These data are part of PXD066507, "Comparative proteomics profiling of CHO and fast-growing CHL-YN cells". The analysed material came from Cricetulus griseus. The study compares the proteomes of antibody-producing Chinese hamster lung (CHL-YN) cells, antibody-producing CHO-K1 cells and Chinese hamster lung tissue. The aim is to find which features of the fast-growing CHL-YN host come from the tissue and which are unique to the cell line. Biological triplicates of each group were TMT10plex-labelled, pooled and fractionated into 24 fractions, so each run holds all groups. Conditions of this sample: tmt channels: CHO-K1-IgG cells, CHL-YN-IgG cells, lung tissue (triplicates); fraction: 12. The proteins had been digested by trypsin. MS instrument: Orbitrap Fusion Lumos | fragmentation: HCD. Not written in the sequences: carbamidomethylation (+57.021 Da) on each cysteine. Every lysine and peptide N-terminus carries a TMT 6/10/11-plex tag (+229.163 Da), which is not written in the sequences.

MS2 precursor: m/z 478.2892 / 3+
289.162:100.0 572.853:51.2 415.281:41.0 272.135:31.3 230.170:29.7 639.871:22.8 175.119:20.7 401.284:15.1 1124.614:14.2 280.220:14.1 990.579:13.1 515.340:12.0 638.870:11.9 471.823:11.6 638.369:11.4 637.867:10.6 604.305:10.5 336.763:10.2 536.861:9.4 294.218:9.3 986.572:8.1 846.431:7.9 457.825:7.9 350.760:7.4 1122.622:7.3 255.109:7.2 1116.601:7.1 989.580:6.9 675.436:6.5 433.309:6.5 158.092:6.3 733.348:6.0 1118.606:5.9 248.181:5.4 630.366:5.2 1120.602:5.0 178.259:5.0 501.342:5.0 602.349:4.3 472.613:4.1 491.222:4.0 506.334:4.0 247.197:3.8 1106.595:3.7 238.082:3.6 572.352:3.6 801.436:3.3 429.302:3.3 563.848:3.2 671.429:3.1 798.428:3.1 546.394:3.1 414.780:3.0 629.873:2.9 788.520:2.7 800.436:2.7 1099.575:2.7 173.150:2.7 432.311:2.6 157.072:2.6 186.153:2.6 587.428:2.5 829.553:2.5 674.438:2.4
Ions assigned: 175.12 = y1, 289.16 = y2, 491.22 = y4, 604.31 = y5, 733.35 = y6, 846.43 = y7, 587.43 = b1, 294.22 = b1²⁺, 350.76 = b2²⁺, 829.55 = b3, 415.28 = b3²⁺, 471.82 = b4²⁺, 515.34 = b5²⁺, 572.85 = b6²⁺, 629.87 = b7²⁺, 158.09 = y1-NH3, 272.14 = y2-NH3, 506.33 = b5-H2O²⁺, 563.85 = b6-H2O²⁺, 472.61 = precursor-NH3³⁺, 230.17 = intact tag
Likeliest peptide: KLELSDNR (99%)
Modifications: only the fixed ones
Formula: C56[13C]8H111N15[15N]2O19
Share of listed intensity explained: 57%
Bonds covered: 7 of 7
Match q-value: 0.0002
Stretches of unproven order: none